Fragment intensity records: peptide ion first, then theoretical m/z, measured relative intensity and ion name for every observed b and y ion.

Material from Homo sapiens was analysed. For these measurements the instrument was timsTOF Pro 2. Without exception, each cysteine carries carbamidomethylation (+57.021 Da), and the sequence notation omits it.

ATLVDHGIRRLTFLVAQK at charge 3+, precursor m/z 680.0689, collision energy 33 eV
1) 500.271/50% [b(5)+]
2) 701.438/43% [y(12)++]
3) 769.968/55% [y(13)++]
4) 797.465/47% [b(14)++]
5) 807.436/44% [b(8)+]
6) 846.999/68% [b(15)++]
7) 882.518/6% [b(16)++]
8) 933.557/63% [y(16)++]
9) 946.547/100% [b(17)++]

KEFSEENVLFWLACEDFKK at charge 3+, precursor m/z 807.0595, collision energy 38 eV
1) 413.692/94% [y(6)++]
2) 422.276/65% [y(3)+]
3) 432.690/59% [b(7)++]
4) 482.225/86% [b(8)++]
5) 492.245/62% [b(4)+]
6) 505.752/95% [y(8)++]
7) 537.303/92% [y(4)+]
8) 538.767/51% [b(9)++]
9) 598.792/72% [y(9)++]
10) 612.301/50% [b(10)++]
11) 666.346/94% [y(5)+]
12) 672.326/66% [y(10)++]
13) 705.340/66% [b(11)++]
14) 728.868/100% [y(11)++]
15) 750.330/33% [b(6)+]
16) 797.401/54% [b(13)++]
17) 826.376/22% [y(6)+]
18) 864.373/39% [b(7)+]
19) 897.413/62% [y(7)+]
20) 899.945/69% [y(14)++]
21) 963.442/31% [b(8)+]
22) 964.467/37% [y(15)++]
23) 1007.983/47% [y(16)++]
24) 1010.498/73% [y(8)+]
25) 1072.985/57% [b(17)++]
26) 1076.526/96% [b(9)+]
27) 1081.517/81% [y(17)++]
28) 1137.033/31% [b(18)++]
29) 1196.577/95% [y(9)+]
30) 1223.594/58% [b(10)+]
31) 1343.645/50% [y(10)+]
32) 1409.674/55% [b(11)+]
33) 1456.729/28% [y(11)+]

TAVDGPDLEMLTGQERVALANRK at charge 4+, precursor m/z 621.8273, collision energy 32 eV
1) 272.160/34% [b(3)+]
2) 387.187/47% [b(4)+]
3) 444.209/68% [b(5)+]
4) 621.357/76% [y(11)++]
5) 656.289/100% [b(7)+]
6) 671.881/75% [y(12)++]
7) 728.423/60% [y(13)++]
8) 769.373/39% [b(8)+]
9) 793.943/32% [y(14)++]
10) 857.409/38% [b(16)++]
11) 858.465/44% [y(15)++]
12) 898.415/49% [b(9)+]
13) 915.007/45% [y(16)++]
14) 942.462/46% [b(18)++]
15) 972.520/23% [y(17)++]
16) 999.004/36% [b(19)++]
17) 1029.456/20% [b(10)+]
18) 1091.544/41% [b(21)++]
19) 1107.071/30% [y(20)++]
20) 1142.540/39% [b(11)+]
21) 1243.588/39% [b(12)+]

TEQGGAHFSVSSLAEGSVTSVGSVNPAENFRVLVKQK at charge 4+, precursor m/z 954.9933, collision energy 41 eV
1) 275.171/32% [y(2)+]
2) 359.156/43% [b(3)+]
3) 416.178/28% [b(4)+]
4) 544.236/20% [b(6)+]
5) 594.768/62% [b(12)++]
6) 651.310/33% [b(13)++]
7) 681.295/29% [b(7)+]
8) 686.828/75% [b(14)++]
9) 714.920/55% [y(12)++]
10) 751.350/54% [b(15)++]
11) 771.941/44% [y(13)++]
12) 779.860/38% [b(16)++]
13) 821.475/38% [y(14)++]
14) 823.376/44% [b(17)++]
15) 864.991/32% [y(15)++]
16) 872.910/29% [b(18)++]
17) 893.502/8% [y(16)++]
18) 923.434/37% [b(19)++]
19) 943.036/43% [y(17)++]
20) 966.950/46% [b(20)++]
21) 986.552/19% [y(18)++]
22) 1014.464/19% [b(10)+]
23) 1037.076/100% [y(19)++]
24) 1044.995/40% [b(22)++]
25) 1086.610/40% [y(20)++]
26) 1088.511/38% [b(23)++]
27) 1130.126/28% [y(21)++]
28) 1131.700/28% [y(9)+]
29) 1158.637/23% [y(22)++]
30) 1195.067/43% [b(25)++]
31) 1223.158/97% [y(23)++]
32) 1258.677/34% [y(24)++]
33) 1301.612/15% [b(13)+]
34) 1372.649/14% [b(14)+]
35) 1558.713/13% [b(16)+]

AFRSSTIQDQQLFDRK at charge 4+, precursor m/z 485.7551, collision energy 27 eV
1) 303.214/26% [y(2)+]
2) 403.730/31% [y(6)++]
3) 418.241/35% [y(3)+]
4) 462.246/28% [b(4)+]
5) 525.272/20% [y(8)++]
6) 549.278/24% [b(5)+]
7) 565.309/100% [y(4)+]
8) 589.302/56% [y(9)++]
9) 631.810/43% [b(11)++]
10) 650.326/54% [b(6)+]
11) 678.393/49% [y(5)+]
12) 763.410/32% [b(7)+]
13) 806.452/9% [y(6)+]
14) 934.510/32% [y(7)+]
15) 1049.537/4% [y(8)+]
16) 1177.596/5% [y(9)+]

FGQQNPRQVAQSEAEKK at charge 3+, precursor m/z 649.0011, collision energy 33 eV
1) 461.214/68% [b(4)+]
2) 478.738/60% [b(8)++]
3) 528.273/59% [b(9)++]
4) 575.257/64% [b(5)+]
5) 637.347/71% [y(11)++]
6) 685.873/61% [y(12)++]
7) 691.362/81% [y(6)+]
8) 742.894/17% [y(13)++]
9) 771.376/91% [b(14)++]
10) 806.924/100% [y(14)++]
11) 870.953/48% [y(15)++]
12) 890.458/44% [y(8)+]
13) 899.464/60% [y(16)++]

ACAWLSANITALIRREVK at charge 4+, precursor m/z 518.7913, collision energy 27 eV
1) 303.112/65% [b(3)+]
2) 543.343/100% [y(9)++]
3) 599.885/96% [y(10)++]
4) 602.276/35% [b(5)+]
5) 656.907/79% [y(11)++]
6) 689.308/21% [b(6)+]
7) 692.425/59% [y(12)++]
8) 735.941/59% [y(13)++]
9) 760.345/41% [b(7)+]
10) 792.483/65% [y(14)++]
11) 885.523/54% [y(15)++]

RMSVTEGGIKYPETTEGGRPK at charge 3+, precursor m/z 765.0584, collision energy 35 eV
1) 530.284/68% [b(10)++]
2) 536.275/56% [y(10)++]
3) 611.816/100% [b(11)++]
4) 617.807/5% [y(11)++]
5) 660.342/28% [b(12)++]
6) 704.340/40% [b(6)+]
7) 744.400/45% [y(7)+]
8) 775.388/55% [b(14)++]
9) 818.383/34% [b(8)+]
10) 845.448/43% [y(8)+]
11) 931.467/72% [b(9)+]
12) 974.490/46% [y(9)+]
13) 1059.562/24% [b(10)+]
14) 1071.543/63% [y(10)+]
15) 1234.606/49% [y(11)+]

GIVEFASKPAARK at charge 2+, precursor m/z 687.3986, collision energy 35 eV
1) 270.181/26% [b(3)+]
2) 399.224/19% [b(4)+]
3) 542.341/100% [y(5)+]
4) 546.292/25% [b(5)+]
5) 617.329/25% [b(6)+]
6) 670.436/26% [y(6)+]
7) 704.361/18% [b(7)+]
8) 757.468/16% [y(7)+]
9) 828.505/30% [y(8)+]
10) 832.456/9% [b(8)+]
11) 929.509/12% [b(9)+]
12) 975.573/20% [y(9)+]
13) 1104.616/19% [y(10)+]
14) 1203.684/25% [y(11)+]

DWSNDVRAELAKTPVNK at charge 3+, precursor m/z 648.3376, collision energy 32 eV
1) 261.156/40% [y(2)+]
2) 302.114/61% [b(2)+]
3) 379.232/90% [y(7)++]
4) 389.146/96% [b(3)+]
5) 435.774/91% [y(8)++]
6) 457.277/71% [y(4)+]
7) 537.236/62% [b(9)++]
8) 558.325/82% [y(5)+]
9) 629.297/88% [b(11)++]
10) 663.399/41% [y(12)++]
11) 686.420/46% [y(6)+]
12) 757.457/48% [y(7)+]
13) 777.934/100% [y(14)++]
14) 821.450/98% [y(15)++]
15) 841.928/77% [b(15)++]
16) 870.541/69% [y(8)+]
17) 898.950/20% [b(16)++]
18) 999.583/62% [y(9)+]
19) 1073.465/17% [b(9)+]

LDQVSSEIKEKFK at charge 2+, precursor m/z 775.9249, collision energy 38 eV
1) 357.177/68% [b(3)+]
2) 422.276/100% [y(3)+]
3) 456.245/22% [b(4)+]
4) 679.414/79% [y(5)+]
5) 759.352/71% [b(7)+]
6) 792.498/66% [y(6)+]
7) 921.540/48% [y(7)+]
8) 1008.572/46% [y(8)+]
9) 1095.604/65% [y(9)+]
10) 1129.573/63% [b(10)+]
11) 1257.668/88% [b(11)+]
12) 1437.758/51% [y(12)+]

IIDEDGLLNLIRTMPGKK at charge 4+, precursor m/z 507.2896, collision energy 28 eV
1) 471.245/83% [b(4)+]
2) 522.323/91% [y(9)++]
3) 579.345/100% [y(10)++]
4) 635.887/91% [y(11)++]
5) 643.293/43% [b(6)+]
6) 692.429/80% [y(12)++]
7) 720.940/61% [y(13)++]
8) 756.377/55% [b(7)+]
9) 778.453/89% [y(14)++]
10) 930.555/61% [y(8)+]

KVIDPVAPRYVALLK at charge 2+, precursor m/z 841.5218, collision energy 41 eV
1) 260.197/58% [y(2)+]
2) 373.281/100% [y(3)+]
3) 456.282/73% [b(4)+]
4) 959.604/65% [y(8)+]
5) 1129.709/46% [y(10)+]
6) 1226.762/46% [y(11)+]
7) 1238.726/33% [b(11)+]
8) 1341.789/41% [y(12)+]
9) 1422.847/20% [b(13)+]
10) 1454.873/41% [y(13)+]